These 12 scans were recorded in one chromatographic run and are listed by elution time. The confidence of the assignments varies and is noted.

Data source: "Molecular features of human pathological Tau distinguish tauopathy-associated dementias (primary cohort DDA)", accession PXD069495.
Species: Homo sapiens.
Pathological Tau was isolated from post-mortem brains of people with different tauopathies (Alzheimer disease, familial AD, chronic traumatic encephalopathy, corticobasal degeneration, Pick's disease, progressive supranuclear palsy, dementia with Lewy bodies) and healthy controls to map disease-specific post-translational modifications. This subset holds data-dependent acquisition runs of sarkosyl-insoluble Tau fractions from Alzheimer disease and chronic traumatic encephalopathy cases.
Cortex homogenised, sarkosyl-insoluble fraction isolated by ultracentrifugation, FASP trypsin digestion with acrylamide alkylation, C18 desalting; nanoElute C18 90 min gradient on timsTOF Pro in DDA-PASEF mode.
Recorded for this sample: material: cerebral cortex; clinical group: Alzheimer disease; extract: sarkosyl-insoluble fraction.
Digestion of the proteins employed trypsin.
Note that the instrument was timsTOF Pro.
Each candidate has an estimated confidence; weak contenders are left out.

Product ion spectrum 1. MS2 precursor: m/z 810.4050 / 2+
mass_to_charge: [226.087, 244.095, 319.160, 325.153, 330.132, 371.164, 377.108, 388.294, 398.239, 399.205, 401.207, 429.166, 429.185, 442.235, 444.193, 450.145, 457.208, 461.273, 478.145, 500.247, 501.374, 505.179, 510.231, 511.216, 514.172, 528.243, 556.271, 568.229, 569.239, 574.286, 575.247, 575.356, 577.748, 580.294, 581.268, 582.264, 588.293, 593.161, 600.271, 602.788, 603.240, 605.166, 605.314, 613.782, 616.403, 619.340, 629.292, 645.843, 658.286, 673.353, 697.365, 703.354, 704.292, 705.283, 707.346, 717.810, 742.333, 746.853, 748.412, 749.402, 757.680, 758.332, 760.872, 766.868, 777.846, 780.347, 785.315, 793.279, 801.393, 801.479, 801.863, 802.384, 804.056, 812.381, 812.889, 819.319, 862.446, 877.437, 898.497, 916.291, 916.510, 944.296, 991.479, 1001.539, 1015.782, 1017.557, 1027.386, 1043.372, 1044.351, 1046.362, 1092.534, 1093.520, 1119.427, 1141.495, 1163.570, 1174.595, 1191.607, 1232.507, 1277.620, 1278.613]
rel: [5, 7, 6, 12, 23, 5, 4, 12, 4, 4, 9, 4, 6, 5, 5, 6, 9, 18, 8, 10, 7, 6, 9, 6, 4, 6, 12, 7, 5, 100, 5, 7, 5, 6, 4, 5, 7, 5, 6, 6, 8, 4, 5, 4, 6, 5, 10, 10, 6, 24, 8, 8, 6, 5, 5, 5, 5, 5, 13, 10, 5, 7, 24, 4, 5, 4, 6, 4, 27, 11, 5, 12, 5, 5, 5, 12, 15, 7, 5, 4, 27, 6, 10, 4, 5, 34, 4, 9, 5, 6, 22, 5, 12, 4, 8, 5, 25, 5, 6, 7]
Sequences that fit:
  ENVNATENC(pam)ISAVGK (high, 90%)
Formula: C65H110N20O26S
Calculated monoisotopic mass: 1618.7621 Da
Cleavages seen: 8 of 14
Protein: Importin-5 (IPO5, O00410)
Precursor neutral mass: 1618.795 Da
Peaks accounted for:
244.095 b2
325.153 b3-H2O
457.208 b4
461.273 y5
500.247 a5
510.231 b5-H2O
511.216 b5-NH3
528.243 b5
629.292 b6
748.412 y7
758.332 b7
801.393 prec-H2O 2+
801.863 prec-NH3 2+
862.446 y8
991.479 y9
1092.534 y10
1141.495 b10-H2O
1163.570 y11
1277.620 y12
1278.613 y12 M+1
Likely co-fragmented peptide: C(pam)EC(pam)DM(ox)GFVPSADGK [z=2] - y3 319.160, b3 478.145, y6 574.286, y7 673.353, b7 944.296, b8 1043.372

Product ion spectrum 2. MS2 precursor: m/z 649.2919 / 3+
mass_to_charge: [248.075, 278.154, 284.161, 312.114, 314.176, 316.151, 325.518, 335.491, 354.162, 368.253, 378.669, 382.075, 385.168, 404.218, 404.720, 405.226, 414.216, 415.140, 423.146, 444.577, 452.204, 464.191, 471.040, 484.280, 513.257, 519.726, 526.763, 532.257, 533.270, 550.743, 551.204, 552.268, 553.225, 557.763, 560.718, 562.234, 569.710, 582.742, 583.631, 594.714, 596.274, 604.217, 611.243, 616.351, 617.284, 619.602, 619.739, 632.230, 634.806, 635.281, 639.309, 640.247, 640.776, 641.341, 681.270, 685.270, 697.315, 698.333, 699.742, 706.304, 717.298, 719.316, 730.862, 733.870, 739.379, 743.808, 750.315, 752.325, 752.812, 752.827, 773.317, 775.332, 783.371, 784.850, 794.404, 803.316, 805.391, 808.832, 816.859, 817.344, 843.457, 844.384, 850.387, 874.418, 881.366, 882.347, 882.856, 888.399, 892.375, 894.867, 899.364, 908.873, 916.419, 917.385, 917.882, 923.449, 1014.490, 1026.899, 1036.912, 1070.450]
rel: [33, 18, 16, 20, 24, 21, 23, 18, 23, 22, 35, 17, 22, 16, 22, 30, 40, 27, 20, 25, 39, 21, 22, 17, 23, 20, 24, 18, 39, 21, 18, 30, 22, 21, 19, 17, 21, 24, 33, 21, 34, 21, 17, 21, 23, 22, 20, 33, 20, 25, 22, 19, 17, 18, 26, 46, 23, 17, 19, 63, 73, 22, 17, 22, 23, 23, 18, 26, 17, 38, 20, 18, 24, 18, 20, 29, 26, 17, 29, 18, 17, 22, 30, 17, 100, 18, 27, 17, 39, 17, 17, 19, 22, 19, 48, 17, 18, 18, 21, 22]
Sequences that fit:
  LAEQAERYDDMATC(pam)MK (very high, 99%)
Formula: C79H128N22O29S3
Calculated monoisotopic mass: 1944.8380 Da
Cleavages seen: 8 of 15
Protein: 14-3-3 protein theta (YWHAQ, P27348)
Precursor neutral mass: 1944.854 Da
Peaks accounted for:
278.154 y2
314.176 b3
452.204 y3
513.257 b5
596.274 b10 2+
697.315 b12 2+
717.298 y11 2+
743.808 y12-H2O 2+
752.812 y12 2+
816.859 y13 2+
881.366 y14 2+

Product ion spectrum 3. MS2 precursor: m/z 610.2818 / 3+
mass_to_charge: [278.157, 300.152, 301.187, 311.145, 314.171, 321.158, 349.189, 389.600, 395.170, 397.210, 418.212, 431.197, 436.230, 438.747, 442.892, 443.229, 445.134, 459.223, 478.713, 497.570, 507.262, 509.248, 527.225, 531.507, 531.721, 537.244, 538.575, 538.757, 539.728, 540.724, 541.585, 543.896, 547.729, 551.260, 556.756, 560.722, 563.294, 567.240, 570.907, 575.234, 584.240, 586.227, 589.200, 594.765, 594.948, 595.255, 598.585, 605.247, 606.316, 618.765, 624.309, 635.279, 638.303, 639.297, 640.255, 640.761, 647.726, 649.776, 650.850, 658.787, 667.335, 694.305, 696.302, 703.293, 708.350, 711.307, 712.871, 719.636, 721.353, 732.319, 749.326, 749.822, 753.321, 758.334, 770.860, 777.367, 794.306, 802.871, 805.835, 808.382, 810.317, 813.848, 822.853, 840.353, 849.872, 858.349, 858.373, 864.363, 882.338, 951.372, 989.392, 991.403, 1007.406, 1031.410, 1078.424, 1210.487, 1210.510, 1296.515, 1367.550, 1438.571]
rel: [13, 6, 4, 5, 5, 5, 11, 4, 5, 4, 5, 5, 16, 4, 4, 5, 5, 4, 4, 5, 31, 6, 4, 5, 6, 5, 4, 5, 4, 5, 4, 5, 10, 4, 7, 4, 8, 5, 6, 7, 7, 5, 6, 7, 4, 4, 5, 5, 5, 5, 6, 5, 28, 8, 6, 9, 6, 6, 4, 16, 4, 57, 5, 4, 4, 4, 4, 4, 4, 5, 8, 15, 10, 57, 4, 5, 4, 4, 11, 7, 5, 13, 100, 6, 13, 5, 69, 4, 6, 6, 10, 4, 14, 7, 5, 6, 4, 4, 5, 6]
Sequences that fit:
  LAEQAERYDDMASAMK (very high, 99%)
Formula: C75H121N21O28S2
Calculated monoisotopic mass: 1827.8131 Da
Cleavages seen: 12 of 15
Protein: 14-3-3 protein eta (YWHAH, Q04917)
Precursor neutral mass: 1827.824 Da
Peaks accounted for:
278.157 y2
311.145 y6-NH3 2+
314.171 b3
349.189 y3
418.212 y4-H2O
436.230 y4
507.262 y5
538.757 b9 2+
624.309 b6-H2O
638.303 y6
649.776 y11-H2O 2+
658.787 y11 2+
694.305 y12 2+
732.319 b13-NH3 2+
749.326 y13-H2O 2+
749.822 y13-NH3 2+
753.321 y7
758.334 y13 2+
813.848 y14-H2O 2+
822.853 y14 2+
849.872 y15-NH3 2+
858.373 y15 2+
1031.410 y9

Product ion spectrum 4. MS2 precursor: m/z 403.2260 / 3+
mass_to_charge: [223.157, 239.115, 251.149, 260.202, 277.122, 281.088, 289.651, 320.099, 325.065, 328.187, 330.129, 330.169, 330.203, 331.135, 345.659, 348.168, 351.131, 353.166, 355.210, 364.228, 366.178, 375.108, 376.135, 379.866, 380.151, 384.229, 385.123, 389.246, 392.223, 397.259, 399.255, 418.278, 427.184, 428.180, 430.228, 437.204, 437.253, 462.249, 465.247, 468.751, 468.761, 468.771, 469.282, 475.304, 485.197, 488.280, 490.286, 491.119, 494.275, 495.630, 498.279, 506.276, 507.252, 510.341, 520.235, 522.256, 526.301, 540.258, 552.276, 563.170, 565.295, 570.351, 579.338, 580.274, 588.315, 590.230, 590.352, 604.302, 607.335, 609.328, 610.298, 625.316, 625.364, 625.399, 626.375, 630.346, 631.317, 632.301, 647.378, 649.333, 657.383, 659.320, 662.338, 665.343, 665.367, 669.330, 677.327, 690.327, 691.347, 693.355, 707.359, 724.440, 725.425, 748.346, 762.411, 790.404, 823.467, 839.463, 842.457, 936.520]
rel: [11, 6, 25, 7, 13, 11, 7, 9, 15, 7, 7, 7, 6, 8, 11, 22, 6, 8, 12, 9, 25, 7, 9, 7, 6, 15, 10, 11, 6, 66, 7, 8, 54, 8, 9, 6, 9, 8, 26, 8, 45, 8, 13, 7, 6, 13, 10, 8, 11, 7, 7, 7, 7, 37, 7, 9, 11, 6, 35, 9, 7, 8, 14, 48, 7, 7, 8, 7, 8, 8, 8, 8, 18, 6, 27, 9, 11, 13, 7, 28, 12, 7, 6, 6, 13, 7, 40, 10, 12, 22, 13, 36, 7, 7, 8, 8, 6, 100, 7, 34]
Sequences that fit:
  VTAPDVDLHLK (high, 90%)
Formula: C54H90N14O17
Calculated monoisotopic mass: 1206.6608 Da
Cleavages seen: 6 of 10
Protein: Neuroblast differentiation-associated protein AHNAK (AHNAK, Q09666)
Precursor neutral mass: 1206.656 Da
Peaks accounted for:
328.187 int(VDL)
330.129 int(DVD)
366.178 int(DLH)
397.259 y3
427.184 int(PDVD)
465.247 int(VDLH)
468.761 y8 2+
510.341 y4
565.295 b6-H2O
625.364 y5
677.327 int(PDVDLH)
724.440 y6
839.463 y7
936.520 y8

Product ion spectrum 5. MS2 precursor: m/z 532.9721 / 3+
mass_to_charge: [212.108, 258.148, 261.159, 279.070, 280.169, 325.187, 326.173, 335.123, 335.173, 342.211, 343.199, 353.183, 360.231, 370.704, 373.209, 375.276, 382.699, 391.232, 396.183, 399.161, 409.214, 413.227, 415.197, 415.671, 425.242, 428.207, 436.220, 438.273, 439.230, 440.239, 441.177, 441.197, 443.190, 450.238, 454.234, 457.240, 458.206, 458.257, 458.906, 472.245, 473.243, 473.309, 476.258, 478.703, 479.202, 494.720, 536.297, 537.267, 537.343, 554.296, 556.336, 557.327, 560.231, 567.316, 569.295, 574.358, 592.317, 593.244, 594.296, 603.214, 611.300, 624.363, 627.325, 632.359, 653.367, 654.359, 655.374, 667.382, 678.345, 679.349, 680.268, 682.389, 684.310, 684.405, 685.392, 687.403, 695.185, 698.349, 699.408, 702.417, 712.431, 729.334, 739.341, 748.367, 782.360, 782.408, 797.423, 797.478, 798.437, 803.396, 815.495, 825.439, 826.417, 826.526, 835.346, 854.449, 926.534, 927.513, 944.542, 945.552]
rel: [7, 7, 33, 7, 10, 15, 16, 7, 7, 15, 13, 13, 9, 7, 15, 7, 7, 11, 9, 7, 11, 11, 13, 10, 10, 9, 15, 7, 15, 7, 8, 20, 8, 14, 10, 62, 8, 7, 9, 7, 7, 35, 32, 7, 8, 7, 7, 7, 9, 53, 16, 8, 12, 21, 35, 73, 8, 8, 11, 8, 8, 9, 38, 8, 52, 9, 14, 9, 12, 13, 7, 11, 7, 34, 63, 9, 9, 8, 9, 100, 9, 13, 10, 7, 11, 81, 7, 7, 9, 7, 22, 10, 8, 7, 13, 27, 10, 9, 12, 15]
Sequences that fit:
  NVKDPVEIQTLVNK (very high, 99%)
Formula: C70H121N19O23
Calculated monoisotopic mass: 1595.8883 Da
Cleavages seen: 9 of 13
Protein: LYR motif-containing protein 4 (LYRM4, Q9HD34)
Precursor neutral mass: 1595.894 Da
Peaks accounted for:
261.159 y2
325.187 b3-NH3
326.173 int(PVE)
342.211 b3
343.199 y3-NH3
382.699 b7-H2O 2+
439.230 b4-H2O
441.197 int(DPVE)
457.240 b4
472.245 int(EIQT)
473.309 y4
537.267 b5-NH3
554.296 b5
556.336 y5-H2O
557.327 y5-NH3
567.316 int(PVEIQ)
574.358 y5
653.367 b6
684.405 y6-H2O
685.392 y6-NH3
702.417 y6
782.408 b7
797.478 y7-H2O
815.495 y7
926.534 y8-H2O
927.513 y8-NH3
944.542 y8

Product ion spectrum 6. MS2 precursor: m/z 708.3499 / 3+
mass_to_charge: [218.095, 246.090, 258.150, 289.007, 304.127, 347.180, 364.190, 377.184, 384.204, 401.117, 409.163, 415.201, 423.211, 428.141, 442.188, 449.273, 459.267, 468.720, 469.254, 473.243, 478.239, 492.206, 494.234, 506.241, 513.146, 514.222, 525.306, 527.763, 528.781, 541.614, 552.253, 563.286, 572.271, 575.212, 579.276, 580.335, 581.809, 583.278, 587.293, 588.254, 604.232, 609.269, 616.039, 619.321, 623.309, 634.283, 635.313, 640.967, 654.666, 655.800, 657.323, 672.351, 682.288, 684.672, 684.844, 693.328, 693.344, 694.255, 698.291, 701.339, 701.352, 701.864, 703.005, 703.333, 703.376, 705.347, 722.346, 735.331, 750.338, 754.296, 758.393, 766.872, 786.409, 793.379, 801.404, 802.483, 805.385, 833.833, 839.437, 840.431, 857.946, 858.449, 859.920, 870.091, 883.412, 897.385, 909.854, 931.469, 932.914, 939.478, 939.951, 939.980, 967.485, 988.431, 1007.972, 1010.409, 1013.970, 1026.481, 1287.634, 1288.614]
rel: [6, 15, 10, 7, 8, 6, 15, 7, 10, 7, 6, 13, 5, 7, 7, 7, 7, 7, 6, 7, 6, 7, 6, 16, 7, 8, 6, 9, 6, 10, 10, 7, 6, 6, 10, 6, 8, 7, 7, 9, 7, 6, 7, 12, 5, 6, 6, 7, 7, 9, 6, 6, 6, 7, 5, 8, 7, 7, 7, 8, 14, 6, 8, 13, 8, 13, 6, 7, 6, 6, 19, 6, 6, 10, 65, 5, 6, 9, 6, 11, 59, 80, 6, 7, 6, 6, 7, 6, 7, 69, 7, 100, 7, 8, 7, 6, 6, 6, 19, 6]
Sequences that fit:
  AC(pam)YLSINPQKDEALETEK (very high, 99%)
Formula: C91H147N23O33S
Calculated monoisotopic mass: 2122.0252 Da
Cleavages seen: 9 of 17
Protein: Beta-centractin (ACTR1B, P42025)
Precursor neutral mass: 2122.028 Da
Peaks accounted for:
218.095 a2
246.090 b2
258.150 y2-H2O
506.241 y4
587.293 y10-NH3 2+
609.269 b5
619.321 y5
635.313 y11-H2O 2+
672.351 y6-H2O
684.672 y17 3+
701.352 y12 2+
722.346 b6
801.404 y14 2+
857.946 y15 2+
858.449 y15 2+ M+1
939.478 y16 2+
939.980 y16 2+ M+1
1026.481 y17 2+
1287.634 y11

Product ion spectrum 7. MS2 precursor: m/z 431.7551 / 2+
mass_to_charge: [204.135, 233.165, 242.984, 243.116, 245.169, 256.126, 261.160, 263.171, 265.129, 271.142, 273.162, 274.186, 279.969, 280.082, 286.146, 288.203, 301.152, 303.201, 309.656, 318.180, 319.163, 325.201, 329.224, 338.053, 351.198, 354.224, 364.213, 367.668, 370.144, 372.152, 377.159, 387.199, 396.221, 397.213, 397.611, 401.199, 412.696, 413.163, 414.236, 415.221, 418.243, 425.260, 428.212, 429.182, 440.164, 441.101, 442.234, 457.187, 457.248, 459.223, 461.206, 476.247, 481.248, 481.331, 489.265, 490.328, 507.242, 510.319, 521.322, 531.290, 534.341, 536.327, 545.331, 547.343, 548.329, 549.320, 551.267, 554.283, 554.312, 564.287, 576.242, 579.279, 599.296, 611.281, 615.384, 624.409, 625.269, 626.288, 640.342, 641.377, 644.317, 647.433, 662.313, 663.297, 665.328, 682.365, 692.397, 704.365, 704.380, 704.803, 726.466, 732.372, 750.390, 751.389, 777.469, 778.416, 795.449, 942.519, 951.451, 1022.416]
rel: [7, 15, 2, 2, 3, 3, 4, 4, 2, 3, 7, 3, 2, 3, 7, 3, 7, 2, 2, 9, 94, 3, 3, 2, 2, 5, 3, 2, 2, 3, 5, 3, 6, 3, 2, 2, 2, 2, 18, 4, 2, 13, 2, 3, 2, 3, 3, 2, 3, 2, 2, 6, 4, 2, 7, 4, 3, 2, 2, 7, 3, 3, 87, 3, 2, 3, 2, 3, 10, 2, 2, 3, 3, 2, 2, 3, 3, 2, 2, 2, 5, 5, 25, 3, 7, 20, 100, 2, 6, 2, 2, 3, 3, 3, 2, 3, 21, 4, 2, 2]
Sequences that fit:
  GLFIIDGK (very low, 25%)
Precursor neutral mass: 861.496 Da
Peaks accounted for:
204.135 y2
233.165 int(LF-CO)
261.160 int(LF)
301.152 y3-H2O
318.180 b3
319.163 y3
414.236 y4-H2O
415.221 y4-NH3
545.331 y5
641.377 b6-H2O
692.397 y6

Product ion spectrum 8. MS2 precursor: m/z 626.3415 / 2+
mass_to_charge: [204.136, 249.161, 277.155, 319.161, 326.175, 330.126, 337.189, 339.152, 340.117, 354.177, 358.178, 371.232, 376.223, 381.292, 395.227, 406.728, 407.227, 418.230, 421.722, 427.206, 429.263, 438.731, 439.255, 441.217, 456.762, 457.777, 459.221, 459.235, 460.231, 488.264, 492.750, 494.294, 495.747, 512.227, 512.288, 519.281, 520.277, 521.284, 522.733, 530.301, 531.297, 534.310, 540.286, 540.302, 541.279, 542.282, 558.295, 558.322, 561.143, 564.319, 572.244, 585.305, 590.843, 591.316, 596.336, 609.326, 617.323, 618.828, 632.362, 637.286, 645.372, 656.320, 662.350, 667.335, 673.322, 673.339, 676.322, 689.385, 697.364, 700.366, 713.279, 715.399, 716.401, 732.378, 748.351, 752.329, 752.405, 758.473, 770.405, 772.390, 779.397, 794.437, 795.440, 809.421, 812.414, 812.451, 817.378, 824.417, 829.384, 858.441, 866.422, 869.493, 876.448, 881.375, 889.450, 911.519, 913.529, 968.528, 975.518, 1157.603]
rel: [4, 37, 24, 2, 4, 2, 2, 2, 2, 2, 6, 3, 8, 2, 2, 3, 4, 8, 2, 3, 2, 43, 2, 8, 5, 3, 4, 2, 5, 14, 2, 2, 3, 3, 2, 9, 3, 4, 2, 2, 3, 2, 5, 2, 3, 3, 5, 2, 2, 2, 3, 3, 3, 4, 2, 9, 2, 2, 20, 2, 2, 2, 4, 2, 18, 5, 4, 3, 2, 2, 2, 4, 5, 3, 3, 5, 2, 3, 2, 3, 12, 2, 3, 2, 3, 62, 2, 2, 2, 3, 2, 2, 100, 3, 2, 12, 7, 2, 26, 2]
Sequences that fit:
  YIVPM(ox)LTVDGK (very high, 99%)
Formula: C57H94N12O17S
Calculated monoisotopic mass: 1250.6581 Da
Cleavages seen: 8 of 10
Protein: Aldo-keto reductase family 1 member A1 (AKR1A1, P14550)
Precursor neutral mass: 1250.668 Da
Peaks accounted for:
204.136 y2
249.161 a2
277.155 b2
319.161 y3
358.178 int(PM(ox)L)
376.223 b3
406.728 y8-CH4SO 2+
418.230 y4
438.731 y8 2+
488.264 y9 2+
519.281 y5
558.295 int(PM(ox)LTV)
632.362 y6
673.322 int(PM(ox)LTVD)
715.399 y7-CH4SO
779.397 y7
812.451 y8-CH4SO
858.441 y8-H2O
876.448 y8
911.519 y9-CH4SO
975.518 y9

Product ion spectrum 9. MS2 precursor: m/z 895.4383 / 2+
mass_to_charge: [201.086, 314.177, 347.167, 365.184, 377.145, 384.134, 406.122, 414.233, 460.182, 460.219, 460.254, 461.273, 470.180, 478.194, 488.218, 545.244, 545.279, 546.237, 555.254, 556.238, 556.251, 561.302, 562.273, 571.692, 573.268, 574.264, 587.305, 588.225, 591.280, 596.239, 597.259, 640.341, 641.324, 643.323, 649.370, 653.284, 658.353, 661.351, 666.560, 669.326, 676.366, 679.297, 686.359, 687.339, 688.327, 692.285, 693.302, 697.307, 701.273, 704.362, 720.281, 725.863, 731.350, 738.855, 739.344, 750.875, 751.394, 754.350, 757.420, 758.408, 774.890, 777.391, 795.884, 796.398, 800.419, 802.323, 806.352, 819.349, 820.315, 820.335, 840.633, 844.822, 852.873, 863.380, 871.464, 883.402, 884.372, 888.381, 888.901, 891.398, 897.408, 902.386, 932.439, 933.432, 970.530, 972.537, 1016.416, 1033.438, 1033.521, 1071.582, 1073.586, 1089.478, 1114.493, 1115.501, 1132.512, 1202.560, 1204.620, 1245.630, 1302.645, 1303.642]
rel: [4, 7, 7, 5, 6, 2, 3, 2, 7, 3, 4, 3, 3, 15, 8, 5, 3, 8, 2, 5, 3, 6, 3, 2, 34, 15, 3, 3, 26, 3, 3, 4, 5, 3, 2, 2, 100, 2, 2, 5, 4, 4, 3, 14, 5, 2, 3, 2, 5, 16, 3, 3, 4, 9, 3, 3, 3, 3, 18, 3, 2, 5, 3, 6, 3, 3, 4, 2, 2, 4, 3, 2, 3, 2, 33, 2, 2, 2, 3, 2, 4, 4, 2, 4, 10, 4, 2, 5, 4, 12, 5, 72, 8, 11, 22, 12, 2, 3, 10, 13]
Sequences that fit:
  EALC(pam)GC(pam)TVNVPTLDGR (very high, 99%)
Formula: C73H124N22O26S2
Calculated monoisotopic mass: 1788.8499 Da
Cleavages seen: 12 of 15
Protein: DnaJ homolog subfamily B member 1 (DNAJB1, P25685)
Precursor neutral mass: 1788.862 Da
Peaks accounted for:
201.086 b2
314.177 b3
347.167 y3
406.122 int(C(pam)GC(pam))
414.233 int(TVNV)
460.254 y4
488.218 b4
545.244 b5
561.302 y5
640.341 y6-H2O
641.324 y6-NH3
643.323 y12-NH3 2+
658.353 y6
701.273 b6-H2O
738.855 y13 2+
757.420 y7
802.323 b7-H2O
820.335 b7
871.464 y8
970.530 y9
1016.416 b9-NH3
1033.438 b9
1071.582 y10
1114.493 b10-H2O
1115.501 b10-NH3
1132.512 b10
1245.630 y11
1302.645 y12
1303.642 y12 M+1

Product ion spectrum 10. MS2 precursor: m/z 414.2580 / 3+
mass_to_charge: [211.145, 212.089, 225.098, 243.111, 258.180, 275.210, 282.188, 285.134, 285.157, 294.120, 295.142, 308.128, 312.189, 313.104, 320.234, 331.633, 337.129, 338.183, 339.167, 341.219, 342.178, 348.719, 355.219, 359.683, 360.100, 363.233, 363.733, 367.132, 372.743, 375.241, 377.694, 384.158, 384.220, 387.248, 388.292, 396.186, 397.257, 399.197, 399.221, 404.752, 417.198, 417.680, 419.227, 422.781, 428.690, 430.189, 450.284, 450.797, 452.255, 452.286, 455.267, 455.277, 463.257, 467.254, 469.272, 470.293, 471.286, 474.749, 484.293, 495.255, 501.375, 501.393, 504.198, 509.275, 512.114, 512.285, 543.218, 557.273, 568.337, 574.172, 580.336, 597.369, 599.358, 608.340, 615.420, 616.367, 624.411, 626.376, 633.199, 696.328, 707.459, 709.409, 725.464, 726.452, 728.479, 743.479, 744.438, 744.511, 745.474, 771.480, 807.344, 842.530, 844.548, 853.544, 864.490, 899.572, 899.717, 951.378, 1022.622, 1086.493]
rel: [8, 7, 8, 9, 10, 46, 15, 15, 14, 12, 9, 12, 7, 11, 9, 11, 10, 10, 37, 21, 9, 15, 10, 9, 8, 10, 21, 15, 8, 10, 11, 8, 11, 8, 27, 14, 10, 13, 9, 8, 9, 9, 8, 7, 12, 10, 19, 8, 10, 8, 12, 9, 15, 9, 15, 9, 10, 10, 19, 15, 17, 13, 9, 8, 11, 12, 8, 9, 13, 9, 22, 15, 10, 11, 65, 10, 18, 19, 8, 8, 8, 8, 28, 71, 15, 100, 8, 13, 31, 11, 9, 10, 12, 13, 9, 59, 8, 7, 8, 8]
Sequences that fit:
  DLIGVQNLLKK (high, 95%)
Formula: C56H101N15O16
Calculated monoisotopic mass: 1239.7551 Da
Cleavages seen: 7 of 10
Protein: Spectrin alpha chain, non-erythrocytic 1 (SPTAN1, Q13813)
Precursor neutral mass: 1239.752 Da
Peaks accounted for:
258.180 y2-NH3
275.210 y2
285.157 int(GVQ)
341.219 int(NLL)
342.178 int(VQN)
363.733 y6-NH3 2+
388.292 y3
399.197 int(GVQN)
399.221 b4
450.284 y8 2+
501.375 y4
608.340 b6-H2O
615.420 y5
726.452 y6-NH3
743.479 y6
842.530 y7
899.572 y8

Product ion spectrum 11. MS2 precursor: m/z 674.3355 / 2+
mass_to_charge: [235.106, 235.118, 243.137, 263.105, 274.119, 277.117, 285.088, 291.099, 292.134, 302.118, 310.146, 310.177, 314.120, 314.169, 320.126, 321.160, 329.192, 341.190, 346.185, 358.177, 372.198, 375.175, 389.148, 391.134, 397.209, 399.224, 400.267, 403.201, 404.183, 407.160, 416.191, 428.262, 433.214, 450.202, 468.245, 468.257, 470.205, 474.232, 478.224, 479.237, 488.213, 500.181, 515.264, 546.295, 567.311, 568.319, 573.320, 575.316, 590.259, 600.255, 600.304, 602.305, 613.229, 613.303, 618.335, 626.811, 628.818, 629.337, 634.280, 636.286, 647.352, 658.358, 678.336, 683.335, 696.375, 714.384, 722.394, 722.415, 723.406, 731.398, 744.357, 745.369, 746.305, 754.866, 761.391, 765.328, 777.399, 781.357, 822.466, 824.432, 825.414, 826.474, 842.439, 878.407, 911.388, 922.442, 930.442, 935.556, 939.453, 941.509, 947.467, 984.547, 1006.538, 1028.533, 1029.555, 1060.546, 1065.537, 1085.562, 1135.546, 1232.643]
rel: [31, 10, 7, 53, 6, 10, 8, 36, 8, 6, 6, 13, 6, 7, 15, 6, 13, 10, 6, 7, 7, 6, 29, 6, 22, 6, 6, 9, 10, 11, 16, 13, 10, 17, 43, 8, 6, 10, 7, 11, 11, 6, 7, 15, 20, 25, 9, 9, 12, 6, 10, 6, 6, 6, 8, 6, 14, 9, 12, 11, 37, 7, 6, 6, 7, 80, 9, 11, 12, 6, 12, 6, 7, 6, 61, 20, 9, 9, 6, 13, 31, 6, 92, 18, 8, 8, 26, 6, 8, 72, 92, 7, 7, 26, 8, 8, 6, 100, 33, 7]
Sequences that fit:
  DFGSFDKFKEK (very low, 30%)
Precursor neutral mass: 1346.656 Da
Peaks accounted for:
235.106 a2
263.105 b2
292.134 a3
302.118 b3-H2O
320.126 b3
389.148 b4-H2O
407.160 b4
941.509 y7
1028.533 y8
1085.562 y9
1232.643 y10

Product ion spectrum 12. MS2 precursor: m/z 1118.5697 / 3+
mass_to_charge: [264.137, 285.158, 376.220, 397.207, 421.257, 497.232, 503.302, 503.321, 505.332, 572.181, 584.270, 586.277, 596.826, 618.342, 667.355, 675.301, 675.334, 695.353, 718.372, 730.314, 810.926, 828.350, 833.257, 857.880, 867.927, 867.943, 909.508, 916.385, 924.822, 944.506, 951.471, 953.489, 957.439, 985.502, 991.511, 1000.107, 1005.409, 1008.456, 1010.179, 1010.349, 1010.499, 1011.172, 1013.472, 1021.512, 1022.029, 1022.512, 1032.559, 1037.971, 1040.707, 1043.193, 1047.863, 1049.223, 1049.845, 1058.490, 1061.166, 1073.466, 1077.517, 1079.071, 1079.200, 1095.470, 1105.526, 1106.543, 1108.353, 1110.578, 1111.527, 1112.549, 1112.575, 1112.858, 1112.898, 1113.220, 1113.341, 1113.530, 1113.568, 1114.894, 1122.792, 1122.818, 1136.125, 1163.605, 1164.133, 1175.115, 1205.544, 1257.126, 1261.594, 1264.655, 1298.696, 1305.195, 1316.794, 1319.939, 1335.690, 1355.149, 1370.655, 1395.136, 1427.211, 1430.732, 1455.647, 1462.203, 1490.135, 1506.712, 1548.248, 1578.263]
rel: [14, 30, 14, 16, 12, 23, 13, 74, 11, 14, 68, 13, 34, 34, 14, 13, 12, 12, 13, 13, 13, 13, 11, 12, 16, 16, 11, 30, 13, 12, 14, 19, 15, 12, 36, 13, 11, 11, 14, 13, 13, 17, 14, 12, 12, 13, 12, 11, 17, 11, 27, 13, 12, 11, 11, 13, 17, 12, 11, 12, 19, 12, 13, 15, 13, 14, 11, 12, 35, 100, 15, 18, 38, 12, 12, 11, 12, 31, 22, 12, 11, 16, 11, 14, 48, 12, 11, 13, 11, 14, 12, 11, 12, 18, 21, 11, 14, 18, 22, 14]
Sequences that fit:
  (pyro)-QTIGNSC(pam)GTIGLIHAVANNQDKLGFEDGSVLK (high, 90%)
Formula: C144H233N41O49S
Calculated monoisotopic mass: 3352.6722 Da
Cleavages seen: 12 of 31
Protein: Ubiquitin carboxyl-terminal hydrolase isozyme L1 (UCHL1, P09936)
Precursor neutral mass: 3352.687 Da
Peaks accounted for:
421.257 int(GLIH)
497.232 b5
503.321 y5
584.270 b6
596.826 y11 2+
618.342 y6
718.372 y13 2+
867.943 y16 2+
916.385 b9
951.471 y9
1021.512 y19 2+
1047.863 y30 3+
1112.549 prec-H2O 3+
1112.898 prec-NH3 3+
1298.696 y25 2+